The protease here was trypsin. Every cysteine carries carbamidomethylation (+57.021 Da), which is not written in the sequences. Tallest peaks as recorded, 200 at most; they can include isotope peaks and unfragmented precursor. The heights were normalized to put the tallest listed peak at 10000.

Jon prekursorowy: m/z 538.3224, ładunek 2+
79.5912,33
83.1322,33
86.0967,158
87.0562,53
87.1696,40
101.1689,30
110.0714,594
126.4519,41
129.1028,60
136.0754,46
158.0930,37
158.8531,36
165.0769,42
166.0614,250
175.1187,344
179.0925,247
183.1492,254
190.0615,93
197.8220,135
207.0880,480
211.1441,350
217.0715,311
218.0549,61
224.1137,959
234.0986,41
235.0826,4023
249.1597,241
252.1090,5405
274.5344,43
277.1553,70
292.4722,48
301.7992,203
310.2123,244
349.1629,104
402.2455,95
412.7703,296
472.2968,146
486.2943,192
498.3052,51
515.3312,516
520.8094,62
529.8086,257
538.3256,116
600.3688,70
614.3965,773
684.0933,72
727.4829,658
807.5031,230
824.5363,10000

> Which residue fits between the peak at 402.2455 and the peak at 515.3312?
Subtraction gives 113.0857, which matches the residue mass of leucine or isoleucine (L/I) (113.0841).

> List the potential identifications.
  NHPLVLNIR [99%]

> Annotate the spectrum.
  175.1187 y1+
  402.2455 y3+
  515.3312 y4+
  614.3965 y5+
  727.4829 y6+
  824.5363 y7+
  412.7703 y7++
  252.1090 b2+
  349.1629 b3+
  158.0930 y1-NH3+
  498.3052 y4-NH3+
  807.5031 y7-NH3+
  234.0986 b2-H2O+
  235.0826 b2-NH3+
  87.0562 a1+
  224.1137 a2+
  529.8086 precursor-NH3++
  538.3256 precursor++
  183.1492 internal PL-CO
  211.1441 internal PL
  310.2123 internal PLV
  86.0967 imm. L/I
  110.0714 imm. H